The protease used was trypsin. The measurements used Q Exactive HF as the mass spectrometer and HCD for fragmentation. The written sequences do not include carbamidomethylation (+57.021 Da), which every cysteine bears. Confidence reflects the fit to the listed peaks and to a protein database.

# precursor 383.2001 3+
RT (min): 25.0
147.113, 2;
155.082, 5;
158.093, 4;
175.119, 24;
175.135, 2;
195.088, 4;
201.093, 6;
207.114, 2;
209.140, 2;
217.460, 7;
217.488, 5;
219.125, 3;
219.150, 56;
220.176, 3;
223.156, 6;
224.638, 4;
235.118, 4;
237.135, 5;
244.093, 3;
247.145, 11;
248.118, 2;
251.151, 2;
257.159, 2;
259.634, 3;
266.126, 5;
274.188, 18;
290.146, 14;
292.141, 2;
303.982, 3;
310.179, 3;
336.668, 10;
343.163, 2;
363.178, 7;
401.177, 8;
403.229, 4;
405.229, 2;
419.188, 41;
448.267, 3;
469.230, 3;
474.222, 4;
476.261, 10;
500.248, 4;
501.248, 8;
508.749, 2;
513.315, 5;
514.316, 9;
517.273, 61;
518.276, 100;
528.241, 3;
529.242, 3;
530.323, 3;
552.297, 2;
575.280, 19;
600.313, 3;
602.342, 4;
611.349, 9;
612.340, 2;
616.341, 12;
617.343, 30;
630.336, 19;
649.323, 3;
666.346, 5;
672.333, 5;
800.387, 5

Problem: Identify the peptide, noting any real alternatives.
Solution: IPHGAPGVEDR [99%]

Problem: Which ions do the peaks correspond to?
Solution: 175.12 y1, 290.15 y2, 419.19 y3, 259.63 y4^2, 575.28 y5, 672.33 y6, 336.67 y6^2, 800.39 y8, 469.23 y9^2, 405.23 b4, 476.26 b5, 630.34 b7, 158.09 y1-NH3, 401.18 y3-H2O, 201.09 y3-H2O^2, 500.25 y4-H2O, 363.18 y7-H2O^2, 508.75 y10-H2O^2, 448.27 a5, 602.34 a7, 266.13 internal-HGA, 292.14 internal-PHG

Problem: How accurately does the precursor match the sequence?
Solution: The calculated m/z equals 383.2000; accordingly, the error equals +0.3 ppm.

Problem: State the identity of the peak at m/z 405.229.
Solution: Identity of m/z 405.229: b4 - the first 4 residues (IPHG), charge 1+.